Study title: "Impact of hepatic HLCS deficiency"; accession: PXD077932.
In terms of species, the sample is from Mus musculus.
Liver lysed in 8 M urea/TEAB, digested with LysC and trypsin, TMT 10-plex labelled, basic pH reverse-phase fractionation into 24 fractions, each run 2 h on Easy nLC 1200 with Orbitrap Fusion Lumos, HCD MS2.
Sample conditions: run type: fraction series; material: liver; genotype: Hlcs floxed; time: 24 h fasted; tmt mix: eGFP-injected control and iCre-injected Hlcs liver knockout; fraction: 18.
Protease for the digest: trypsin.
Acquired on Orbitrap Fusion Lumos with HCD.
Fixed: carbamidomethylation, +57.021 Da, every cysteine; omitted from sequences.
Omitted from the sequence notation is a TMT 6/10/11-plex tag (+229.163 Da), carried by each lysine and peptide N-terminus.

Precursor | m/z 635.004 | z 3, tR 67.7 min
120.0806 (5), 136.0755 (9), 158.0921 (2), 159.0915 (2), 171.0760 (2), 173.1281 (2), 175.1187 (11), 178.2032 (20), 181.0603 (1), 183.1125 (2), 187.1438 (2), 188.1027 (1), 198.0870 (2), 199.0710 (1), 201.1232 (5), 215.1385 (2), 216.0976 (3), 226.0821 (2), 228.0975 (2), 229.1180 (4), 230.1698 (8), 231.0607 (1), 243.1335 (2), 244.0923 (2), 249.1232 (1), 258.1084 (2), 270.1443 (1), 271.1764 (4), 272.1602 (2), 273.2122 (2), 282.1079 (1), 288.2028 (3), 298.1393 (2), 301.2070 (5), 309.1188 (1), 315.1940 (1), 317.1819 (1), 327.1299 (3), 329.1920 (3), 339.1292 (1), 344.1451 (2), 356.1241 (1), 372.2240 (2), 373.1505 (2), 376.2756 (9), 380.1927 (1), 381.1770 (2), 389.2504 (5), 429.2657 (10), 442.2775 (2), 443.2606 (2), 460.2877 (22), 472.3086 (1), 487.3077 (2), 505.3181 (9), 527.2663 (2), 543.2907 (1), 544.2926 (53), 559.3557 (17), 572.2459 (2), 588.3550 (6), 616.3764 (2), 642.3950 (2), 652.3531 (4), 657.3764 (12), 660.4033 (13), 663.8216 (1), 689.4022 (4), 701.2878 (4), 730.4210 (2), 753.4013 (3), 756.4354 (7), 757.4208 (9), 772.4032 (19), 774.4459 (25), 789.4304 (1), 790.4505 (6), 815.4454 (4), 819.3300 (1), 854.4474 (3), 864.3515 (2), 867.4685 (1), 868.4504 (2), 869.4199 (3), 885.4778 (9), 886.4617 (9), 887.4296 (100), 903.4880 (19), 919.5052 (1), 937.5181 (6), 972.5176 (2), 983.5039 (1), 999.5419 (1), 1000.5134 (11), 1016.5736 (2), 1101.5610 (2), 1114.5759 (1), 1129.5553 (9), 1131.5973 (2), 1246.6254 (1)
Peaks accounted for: 175.12 [y1 +R], 288.20 [y2 +L], 389.25 [y3 +T], 460.29 [y4 +A], 559.36 [y5 +V], 660.40 [y6 +T], 774.45 [y7 +N], 903.49 [y8 +E], 1016.57 [y9 +L], 1131.60 [y10 +D], 1246.63 [y11 +D], 301.21 [b1 +A], 429.27 [b2 +Q], 544.29 [b3 +D], 657.38 [b4 +L], 772.40 [b5 +D], 887.43 [b6 +D], 1000.51 [b7 +L], 1129.56 [b8 +E], 158.09 [y1-NH3], 271.18 [y2-NH3], 372.22 [y3-NH3], 442.28 [y4-H2O], 443.26 [y4-NH3], 642.40 [y6-H2O], 756.44 [y7-H2O], 757.42 [y7-NH3], 885.48 [y8-H2O], 886.46 [y8-NH3], 999.54 [y9-NH3], 1114.58 [y10-NH3], 527.27 [b3-NH3], 869.42 [b6-H2O], 273.21 [a1], 972.52 [a7], 1101.56 [a8], 173.13 [int TV-CO], 183.11 [int TV-H2O], 187.14 [int TL-CO], 188.10 [int NT-CO], 198.09 [int NT-H2O], 201.12 [int TV], 215.14 [int TL], 216.10 [int NT], 229.12 [int DL], 231.06 [int DD], 243.13 [int LE], 244.09 [int QD], 272.16 [int TVA], 344.15 [int DLD], 230.17 [tag ion]
Potential peptides:
1) AQDLDDLENTVATLR: 99%
PTMs: only the fixed ones; Protein match: Leucine zipper transcription factor-like protein 1 (Lztfl1, Q9JHQ5); Position in protein: 205-219; Protein's organism: Mus musculus; Neutral mass: 1901.990 Da